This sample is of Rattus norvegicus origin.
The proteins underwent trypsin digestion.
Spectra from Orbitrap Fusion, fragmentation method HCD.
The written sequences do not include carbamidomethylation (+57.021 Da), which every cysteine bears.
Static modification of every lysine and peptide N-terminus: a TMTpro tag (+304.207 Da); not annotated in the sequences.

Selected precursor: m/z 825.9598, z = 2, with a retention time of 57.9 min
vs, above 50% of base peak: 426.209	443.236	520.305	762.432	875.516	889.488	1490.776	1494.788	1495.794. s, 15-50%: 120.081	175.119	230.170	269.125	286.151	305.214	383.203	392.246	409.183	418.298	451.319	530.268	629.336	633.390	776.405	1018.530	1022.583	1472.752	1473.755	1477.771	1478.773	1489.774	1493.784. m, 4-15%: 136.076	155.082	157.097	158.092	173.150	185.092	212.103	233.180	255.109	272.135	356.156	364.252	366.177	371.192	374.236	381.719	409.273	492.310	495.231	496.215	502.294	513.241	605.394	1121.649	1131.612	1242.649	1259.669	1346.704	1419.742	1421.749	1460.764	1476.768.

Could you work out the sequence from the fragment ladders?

Precursor m/z 825.9598 at 2+ works out to 1649.905 Da neutral mass.

y ions in order from the C-terminus, measured from water plus a proton (19.018):
y1 175.119: +156.101 = R
y(n) 443.236: +268.117 = a gap (could be H + M, in either order)
y(n) 530.268: +87.032 = S
y(n) 629.336: +99.068 = V
y(n) 776.405: +147.069 = F
y(n) 889.488: +113.083 = L/I
y(n) 1018.530: +129.042 = E
y(n) 1131.612: +113.082 = L/I
y(n) 1259.669: +128.057 = Q
What remains between the final y ion and the whole peptide (MH+)? 391.24 = S with the terminal +304.21

The b-ion series, read from the N-terminus, with a start of 1.007 (one proton):
b1 392.246: +391.239 = S with the terminal +304.21
b2 520.305: +128.059 = Q
b3 633.390: +113.085 = L/I
b4 762.432: +129.042 = E
b5 875.516: +113.084 = L/I
b6 1022.583: +147.067 = F
b7 1121.649: +99.066 = V

So far the sequence reads SQLELFVS(268.117 Da)R, with masses in place of the unread parts. L stands for leucine or isoleucine, which have the same mass.

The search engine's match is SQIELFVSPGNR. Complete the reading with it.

PGN weighs 268.117, for the gap of 268.117.
The whole peptide comes to 1649.906 Da, against 1649.905 measured.

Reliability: 0.99
Peak labels:
120.081: Imm-F
155.082: PG internal
157.097: SP-CO internal
158.092: y1-NH3+
175.119: y1+
185.092: SP internal
269.125: PGN internal
272.135: y2-NH3+
305.214: tag ion
356.156: SPGN internal
364.252: a1+
371.192: QIE internal
392.246: b1+
426.209: y4-NH3+
443.236: y4+
492.310: a2+
502.294: b2-H2O+
513.241: y5-NH3+
520.305: b2+
530.268: y5+
605.394: a3+
629.336: y6+
633.390: b3+
762.432: b4+
776.405: y7+
875.516: b5+
889.488: y8+
1018.530: y9+
1022.583: b6+
1121.649: b7+
1131.612: y10+
1242.649: y11-NH3+
1259.669: y11+